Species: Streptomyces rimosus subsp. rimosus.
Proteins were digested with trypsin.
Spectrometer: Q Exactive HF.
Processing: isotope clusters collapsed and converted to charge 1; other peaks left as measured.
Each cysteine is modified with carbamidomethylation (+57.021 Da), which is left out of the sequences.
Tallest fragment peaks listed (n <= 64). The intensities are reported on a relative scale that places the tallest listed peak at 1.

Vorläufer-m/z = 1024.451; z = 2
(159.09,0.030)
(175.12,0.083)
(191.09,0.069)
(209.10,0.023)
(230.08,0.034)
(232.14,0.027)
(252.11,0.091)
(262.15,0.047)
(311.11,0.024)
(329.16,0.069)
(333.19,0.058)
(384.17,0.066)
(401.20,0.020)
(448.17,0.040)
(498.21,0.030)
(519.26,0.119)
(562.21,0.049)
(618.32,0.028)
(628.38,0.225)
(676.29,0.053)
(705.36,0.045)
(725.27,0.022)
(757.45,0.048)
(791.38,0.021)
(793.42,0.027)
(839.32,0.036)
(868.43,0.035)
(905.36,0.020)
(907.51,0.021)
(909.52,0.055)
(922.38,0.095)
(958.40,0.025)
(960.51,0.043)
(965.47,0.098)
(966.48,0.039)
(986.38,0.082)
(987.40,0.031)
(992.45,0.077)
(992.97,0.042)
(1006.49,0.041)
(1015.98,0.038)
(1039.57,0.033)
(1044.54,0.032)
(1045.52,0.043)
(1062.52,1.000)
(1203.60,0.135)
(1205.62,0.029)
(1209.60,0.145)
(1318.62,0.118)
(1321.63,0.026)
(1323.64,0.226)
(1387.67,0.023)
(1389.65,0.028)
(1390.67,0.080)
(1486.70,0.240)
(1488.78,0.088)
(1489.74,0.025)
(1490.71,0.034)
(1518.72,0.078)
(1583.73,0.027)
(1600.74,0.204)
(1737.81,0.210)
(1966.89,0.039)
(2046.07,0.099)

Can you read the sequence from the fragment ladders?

The precursor ion at m/z 1024.451 carries charge 2+, so its neutral mass is 2046.887 Da.

y series, C-terminal residue first, counted from water plus a proton (19.018):
y1 175.12: +156.10 = R
y2 232.14: +57.02 = G
y3 333.19: +101.05 = T
y ion 519.26: +186.07 = possibly W, or A + D, or E + G
y ion 618.32: +99.06 = V
y ion 705.36: +87.04 = S
y ion 868.43: +163.07 = Y
y ion 965.47: +97.04 = P
y ion 1062.52: +97.05 = P
y ion 1209.60: +147.08 = F
y ion 1323.64: +114.04 = N
y ion 1486.70: +163.06 = Y
y ion 1600.74: +114.04 = N
y ion 1737.81: +137.07 = H
From the final y ion to the whole peptide (MH+): 310.08 = possibly M(+15.99) + Y

b ions: N-terminus first, starting mass one proton (1.007):
b2 311.11: +310.10 = possibly M(+15.99) + Y
b3 448.17: +137.06 = H
b4 562.21: +114.04 = N
b5 725.27: +163.06 = Y
b6 839.32: +114.05 = N
b7 986.38: +147.06 = F

Partial sequence: <310.10>HNYNFPPYSV<186.07>TGR.

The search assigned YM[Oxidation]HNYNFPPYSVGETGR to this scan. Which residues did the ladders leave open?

310.10 = YM[Oxidation] (calculated 310.099)
186.07 = GE (calculated 186.064)
The whole peptide comes to 2046.889 Da, against 2046.887 measured.

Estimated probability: 99%
Peak annotations:
y1 +R 175.12
y2 +G 232.14
y3 +T 333.19
y5 +GE 519.26
y6 +V 618.32
y7 +S 705.36
y8 +Y 868.43
y9 +P 965.47
y10 +P 1062.52
y11 +F 1209.60
y12 +N 1323.64
y13 +Y 1486.70
y14 +N 1600.74
y15 +H 1737.81
b2 +YM[Oxidation] 311.11
b3 +H 448.17
b4 +N 562.21
b5 +Y 725.27
b6 +N 839.32
b7 +F 986.38
y10-H2O 1044.54
y10-NH3 1045.52
y14-NH3 1583.73
b3-CH4SO 384.17
b4-CH4SO 498.21
b7-CH4SO 922.38
a7 958.40
int HN 252.11